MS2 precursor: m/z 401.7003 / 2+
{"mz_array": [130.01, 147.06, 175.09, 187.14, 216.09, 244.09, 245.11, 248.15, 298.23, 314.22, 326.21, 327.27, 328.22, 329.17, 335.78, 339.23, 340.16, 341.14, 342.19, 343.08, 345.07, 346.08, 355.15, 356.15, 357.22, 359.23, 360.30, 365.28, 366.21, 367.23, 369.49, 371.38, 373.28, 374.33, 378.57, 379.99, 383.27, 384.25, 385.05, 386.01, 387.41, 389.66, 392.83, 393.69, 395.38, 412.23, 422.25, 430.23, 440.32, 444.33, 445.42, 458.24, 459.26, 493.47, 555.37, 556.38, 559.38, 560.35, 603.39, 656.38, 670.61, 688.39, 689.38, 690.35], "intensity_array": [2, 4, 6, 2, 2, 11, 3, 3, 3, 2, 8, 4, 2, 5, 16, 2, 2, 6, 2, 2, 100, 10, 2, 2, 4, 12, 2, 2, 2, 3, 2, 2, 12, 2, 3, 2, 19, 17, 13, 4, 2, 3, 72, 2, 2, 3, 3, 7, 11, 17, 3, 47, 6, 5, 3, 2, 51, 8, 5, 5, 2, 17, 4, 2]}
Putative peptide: GGEDVPTK, 99%
PTMs: none | Chemical formula: C33H55N9O14 | Calculated monoisotopic mass: 801.3868 Da | Error: -1.0 ppm | Matched intensity: 72% | Backbone bonds with an ion: 7 of 7 | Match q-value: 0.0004 | Order not fixed by the main ion series: none
Annotated peaks: y3+ or y6++ = 345.07, precursor-H2O++ = 392.83, y5+ = 559.38, b5+ = 458.24, y6+ = 688.39, y4+ = 444.33, y6-H2O++ = 335.78, y7++ = 373.28, b4+ = 359.23, b5-H2O+ = 440.32, b3+ = 244.09, y5+ iso1 = 560.35, a5+ = 430.23, b4-H2O+ = 341.14, b5+ iso1 = 459.26, b7+ = 656.38, y6+ iso1 = 689.38, y1+ = 147.06, b6+ = 555.37, y2+ = 248.15, y4+ iso1 = 445.42, b4+ iso1 = 360.30, b6+ iso1 = 556.38, a3+ = 216.09

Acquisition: Recorded for this sample: run type: fraction series; organism: Methanosaeta and Candidatus Velamenicoccus archaeovorus (enrichment culture); material: cells; medium: methanogenic medium with limonene as carbon source; fraction: gel slice 01. The digest was prepared with trypsin. Data were collected with CID fragmentation on LTQ Orbitrap Velos. Fragment tolerance: 0.5 m/z.